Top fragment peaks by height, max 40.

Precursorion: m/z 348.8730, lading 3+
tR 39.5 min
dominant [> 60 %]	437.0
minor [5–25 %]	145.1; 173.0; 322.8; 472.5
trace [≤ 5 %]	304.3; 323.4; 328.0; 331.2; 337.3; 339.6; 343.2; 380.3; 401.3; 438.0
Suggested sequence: TAIDIDKLR
Match confidence: 0.99
Mods: none | Elemental formula: C45H81N13O15 | Monoisotopic mass: 1043.5975 Da | Precursor neutral mass: 1043.597 Da
Identified fragments: y7++ 437.0 | y8++ 472.5 | a2 145.1 | b2 173.0 | y5++ 322.8 | y6++ 380.3

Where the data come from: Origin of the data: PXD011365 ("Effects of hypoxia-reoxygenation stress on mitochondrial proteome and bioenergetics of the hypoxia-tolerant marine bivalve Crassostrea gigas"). The analysed material came from Magallana gigas. Peptides were produced with trypsin as the protease. Which fragmentation method? CID. Low-resolution MS/MS; allow 0.5 m/z on fragment masses.